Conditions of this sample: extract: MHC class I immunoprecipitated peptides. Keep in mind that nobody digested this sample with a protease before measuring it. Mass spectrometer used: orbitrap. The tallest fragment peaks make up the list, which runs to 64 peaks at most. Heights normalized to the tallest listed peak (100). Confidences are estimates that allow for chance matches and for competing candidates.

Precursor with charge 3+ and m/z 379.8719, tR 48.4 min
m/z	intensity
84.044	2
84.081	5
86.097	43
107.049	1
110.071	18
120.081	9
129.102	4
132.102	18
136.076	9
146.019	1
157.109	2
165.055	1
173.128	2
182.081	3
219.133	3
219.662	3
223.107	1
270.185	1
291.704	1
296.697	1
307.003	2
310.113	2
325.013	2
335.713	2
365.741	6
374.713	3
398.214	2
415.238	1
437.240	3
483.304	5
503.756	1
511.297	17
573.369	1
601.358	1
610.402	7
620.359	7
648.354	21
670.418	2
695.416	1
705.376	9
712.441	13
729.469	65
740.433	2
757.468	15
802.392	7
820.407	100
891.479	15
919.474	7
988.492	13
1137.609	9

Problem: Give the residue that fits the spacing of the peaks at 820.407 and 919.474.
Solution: Difference 99.067, in line with valine (V) (residue mass 99.068).

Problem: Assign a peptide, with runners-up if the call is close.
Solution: RPSGLHGDVSL, very high, 99%

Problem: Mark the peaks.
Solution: 86.097 immonium L/I, 110.071 immonium H, 132.102 y1, 219.133 y2, 310.113 HGD internal, 398.214 b4, 483.304 a5, 503.756 b10(2+), 511.297 b5, 620.359 a6, 648.354 b6, 705.376 b7, 802.392 b8-18, 820.407 b8, 891.479 a9, 919.474 b9, 988.492 b10-18

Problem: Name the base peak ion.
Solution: Peak at m/z 820.407, assigned b8: the first 8 residues (RPSGLHGD), charge 1+.

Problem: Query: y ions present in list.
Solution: y1 and y2.